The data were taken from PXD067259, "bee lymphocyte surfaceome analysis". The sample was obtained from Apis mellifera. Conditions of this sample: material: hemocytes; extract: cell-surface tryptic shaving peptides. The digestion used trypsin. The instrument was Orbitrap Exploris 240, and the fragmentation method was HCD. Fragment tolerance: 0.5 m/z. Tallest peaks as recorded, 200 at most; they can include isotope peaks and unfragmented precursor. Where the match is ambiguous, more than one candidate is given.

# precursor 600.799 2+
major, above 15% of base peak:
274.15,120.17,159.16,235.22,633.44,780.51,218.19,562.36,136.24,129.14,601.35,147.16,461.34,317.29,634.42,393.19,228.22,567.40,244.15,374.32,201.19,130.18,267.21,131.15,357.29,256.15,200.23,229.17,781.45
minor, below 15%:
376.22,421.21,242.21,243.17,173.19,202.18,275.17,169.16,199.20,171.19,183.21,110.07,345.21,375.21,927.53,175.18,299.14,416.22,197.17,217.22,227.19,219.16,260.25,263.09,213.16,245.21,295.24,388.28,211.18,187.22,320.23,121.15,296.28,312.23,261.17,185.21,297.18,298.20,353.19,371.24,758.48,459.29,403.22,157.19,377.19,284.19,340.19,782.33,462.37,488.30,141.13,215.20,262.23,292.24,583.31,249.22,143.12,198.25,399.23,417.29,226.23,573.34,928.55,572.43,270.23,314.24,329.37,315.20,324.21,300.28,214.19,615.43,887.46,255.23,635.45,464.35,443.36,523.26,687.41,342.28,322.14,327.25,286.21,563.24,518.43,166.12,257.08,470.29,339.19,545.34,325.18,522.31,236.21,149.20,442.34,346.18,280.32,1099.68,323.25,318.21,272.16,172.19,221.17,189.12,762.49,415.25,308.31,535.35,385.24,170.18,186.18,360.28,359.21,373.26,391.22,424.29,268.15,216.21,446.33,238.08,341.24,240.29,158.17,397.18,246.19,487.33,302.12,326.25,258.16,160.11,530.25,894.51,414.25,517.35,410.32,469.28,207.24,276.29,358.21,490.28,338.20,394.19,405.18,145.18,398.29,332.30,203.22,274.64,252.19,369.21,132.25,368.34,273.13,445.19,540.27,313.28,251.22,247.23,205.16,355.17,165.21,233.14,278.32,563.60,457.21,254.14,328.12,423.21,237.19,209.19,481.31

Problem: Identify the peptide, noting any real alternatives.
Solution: TGDFFATSGVAK
Posterior probability: 99%

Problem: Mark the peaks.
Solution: 120.17 imm(F), 129.14 y1-H2O, 141.13 b2-H2O, 147.16 y1, 159.16 b2, 200.23 y2-H2O, 201.19 y2-NH3, 218.19 y2, 256.15 b3-H2O, 274.15 b3, 317.29 y3, 357.29 y4-NH3, 358.21 y4-NH3 iso1, 374.32 y4, 393.19 a4, 403.22 b4-H2O, 421.21 b4, 443.36 y5-H2O, 461.34 y5, 462.37 y5 iso1, 540.27 a5, 562.36 y6, 563.24 y6 iso1, 615.43 y7-H2O, 633.44 y7, 634.42 y7 iso1, 762.49 y8-H2O, 780.51 y8, 781.45 y8 iso1, 927.53 y9, 928.55 y9 iso1, 1099.68 y11

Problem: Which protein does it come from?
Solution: 1-acyl-sn-glycerol-3-phosphate acyltransferase gamma (LOC552566, A0A7M7L6Q7), residues 313 to 324.